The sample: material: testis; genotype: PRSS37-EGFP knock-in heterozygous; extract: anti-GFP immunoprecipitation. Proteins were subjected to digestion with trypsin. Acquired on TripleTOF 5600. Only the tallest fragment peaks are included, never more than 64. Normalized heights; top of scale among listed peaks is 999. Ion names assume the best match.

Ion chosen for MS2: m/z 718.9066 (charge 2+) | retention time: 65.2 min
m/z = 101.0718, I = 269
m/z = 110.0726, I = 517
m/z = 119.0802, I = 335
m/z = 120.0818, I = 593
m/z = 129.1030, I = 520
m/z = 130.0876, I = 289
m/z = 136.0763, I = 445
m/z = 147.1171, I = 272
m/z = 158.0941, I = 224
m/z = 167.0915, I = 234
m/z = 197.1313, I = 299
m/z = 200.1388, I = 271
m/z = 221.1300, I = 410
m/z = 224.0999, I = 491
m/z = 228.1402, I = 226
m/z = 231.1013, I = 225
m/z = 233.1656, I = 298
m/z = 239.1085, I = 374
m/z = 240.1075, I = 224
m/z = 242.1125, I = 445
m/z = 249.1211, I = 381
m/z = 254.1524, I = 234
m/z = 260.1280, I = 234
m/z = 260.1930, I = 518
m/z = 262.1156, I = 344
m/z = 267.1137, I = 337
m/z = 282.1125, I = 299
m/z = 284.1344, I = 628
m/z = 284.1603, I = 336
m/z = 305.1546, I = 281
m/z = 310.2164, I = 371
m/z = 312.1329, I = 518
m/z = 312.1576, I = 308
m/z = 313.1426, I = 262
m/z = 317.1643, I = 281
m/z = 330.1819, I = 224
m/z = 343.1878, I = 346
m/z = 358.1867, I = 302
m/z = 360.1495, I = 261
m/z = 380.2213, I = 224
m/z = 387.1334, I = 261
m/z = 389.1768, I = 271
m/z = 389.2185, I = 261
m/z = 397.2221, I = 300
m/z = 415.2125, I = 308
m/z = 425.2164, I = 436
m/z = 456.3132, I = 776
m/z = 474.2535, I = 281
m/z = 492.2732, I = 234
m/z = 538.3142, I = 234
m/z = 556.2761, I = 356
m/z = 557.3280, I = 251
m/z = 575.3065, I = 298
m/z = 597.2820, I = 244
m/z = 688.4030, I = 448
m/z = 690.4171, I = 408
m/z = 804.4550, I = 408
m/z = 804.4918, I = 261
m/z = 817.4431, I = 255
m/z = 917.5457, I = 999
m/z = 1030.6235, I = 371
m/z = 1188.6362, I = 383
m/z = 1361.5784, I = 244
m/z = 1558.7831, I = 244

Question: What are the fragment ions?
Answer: 260.1930: y2+ +LK | 456.3132: y4+ +PV | 690.4171: y6+ +FS | 804.4550: y7+ +N | 917.5457: y8+ +I | 1030.6235: y9+ +I | 260.1280: b3+ +GTT | 129.1030: y1-H2O+ | 130.0876: y1-NH3+ | 242.1125: b3-H2O+ | 389.1768: b4-H2O+ | 284.1603: internal SPV | 120.0818: imm(F)

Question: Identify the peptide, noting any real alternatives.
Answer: GTTFIINFSPVLK, very high, 99%

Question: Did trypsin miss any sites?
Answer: No.

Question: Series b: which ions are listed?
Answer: b3.

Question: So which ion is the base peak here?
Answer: The peak at m/z 917.5457 comes from y8+, that is, the last 8 residues (INFSPVLK), charge 1+.

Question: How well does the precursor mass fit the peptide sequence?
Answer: A theoretical m/z of 718.9110 puts the error at -6.2 ppm.